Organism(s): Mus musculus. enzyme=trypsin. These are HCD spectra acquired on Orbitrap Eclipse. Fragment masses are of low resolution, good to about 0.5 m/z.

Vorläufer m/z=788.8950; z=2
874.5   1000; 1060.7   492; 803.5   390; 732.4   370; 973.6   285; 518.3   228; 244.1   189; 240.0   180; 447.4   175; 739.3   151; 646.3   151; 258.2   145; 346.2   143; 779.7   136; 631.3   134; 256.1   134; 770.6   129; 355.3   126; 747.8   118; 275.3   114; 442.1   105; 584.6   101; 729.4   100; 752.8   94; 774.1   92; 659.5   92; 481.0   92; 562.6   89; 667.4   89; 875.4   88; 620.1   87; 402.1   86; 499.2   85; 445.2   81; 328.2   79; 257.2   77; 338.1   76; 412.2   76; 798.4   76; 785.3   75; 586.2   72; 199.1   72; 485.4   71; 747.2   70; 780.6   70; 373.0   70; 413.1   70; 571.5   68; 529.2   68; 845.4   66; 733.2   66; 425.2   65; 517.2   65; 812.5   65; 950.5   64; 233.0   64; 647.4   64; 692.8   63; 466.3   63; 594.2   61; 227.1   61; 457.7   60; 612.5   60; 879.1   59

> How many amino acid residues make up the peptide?
Residue count: 16.

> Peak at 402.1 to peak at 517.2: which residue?
Observed difference: 115.1. Matching residue: aspartate (D). Residue mass: 115.0.

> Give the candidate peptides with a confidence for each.
GSEQDSVAATLATAQK
Assignment confidence: 99%
Not ruled out: none close

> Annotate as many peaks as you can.
256.1 is b3-H2O | 258.2 is y2-NH3 | 275.3 is y2 | 328.2 is y3-H2O | 346.2 is y3 | 402.1 is b4 | 447.4 is y4 | 499.2 is b5-H2O | 517.2 is b5 | 518.3 is y5 | 586.2 is b6-H2O | 631.3 is y6 | 732.4 is y7 | 733.2 is y7 13C | 803.5 is y8 | 845.4 is b9 | 874.5 is y9 | 875.4 is y9 13C | 973.6 is y10 | 1060.7 is y11